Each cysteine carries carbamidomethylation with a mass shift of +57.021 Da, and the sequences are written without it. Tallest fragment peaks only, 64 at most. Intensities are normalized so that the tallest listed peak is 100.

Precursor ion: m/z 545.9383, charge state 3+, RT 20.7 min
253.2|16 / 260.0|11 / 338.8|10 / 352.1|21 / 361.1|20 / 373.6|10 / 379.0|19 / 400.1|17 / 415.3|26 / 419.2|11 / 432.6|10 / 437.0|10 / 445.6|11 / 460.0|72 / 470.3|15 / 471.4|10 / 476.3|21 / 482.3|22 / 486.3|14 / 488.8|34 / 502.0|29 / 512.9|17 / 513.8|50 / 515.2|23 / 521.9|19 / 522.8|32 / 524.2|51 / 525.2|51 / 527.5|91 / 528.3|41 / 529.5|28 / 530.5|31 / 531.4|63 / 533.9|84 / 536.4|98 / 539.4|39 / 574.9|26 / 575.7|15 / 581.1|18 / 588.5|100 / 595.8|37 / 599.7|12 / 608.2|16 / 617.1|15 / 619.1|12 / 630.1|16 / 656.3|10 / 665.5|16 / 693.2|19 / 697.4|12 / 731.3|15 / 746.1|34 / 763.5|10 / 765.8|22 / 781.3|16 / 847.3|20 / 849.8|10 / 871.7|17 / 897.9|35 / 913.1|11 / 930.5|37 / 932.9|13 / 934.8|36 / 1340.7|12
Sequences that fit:
* AKANETMTTLDGVER	98%
Formula: C66H114N20O26S; Share of listed intensity explained: 25%; Bond coverage: 6 of 14; Source protein: Phenylalanine--tRNA ligase beta subunit (pheT, A0A2T5IKM8); Residues: 290-304; Precursor neutral mass: 1634.793 Da; Residues the ladder does not order: A1-E5, T6-M7, T9-L10, G12-E14
Identified fragments: 373.6 b7++ | 445.6 y8++ | 460.0 y4 | 513.8 b5 | 531.4 b10++ | 574.9 y5 | 588.5 b11++ | 608.2 b12-H2O++ | 617.1 b12++ or y11-H2O++ | 731.3 b14++ | 746.1 b7 | 847.3 b8

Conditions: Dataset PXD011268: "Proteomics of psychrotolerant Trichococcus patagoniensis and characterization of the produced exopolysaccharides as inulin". The sample originates from Trichococcus patagoniensis. Recorded for this sample: strain: DSM 18806T; material: cells; treatment: growth at 30 °C; extract: French press lysate, in-gel tryptic digest; fraction: gel slice a. Cleavage enzyme: trypsin. MS/MS on LTQ Orbitrap, fragmentation by CID. Fragment masses are of low resolution, good to about 0.5 m/z.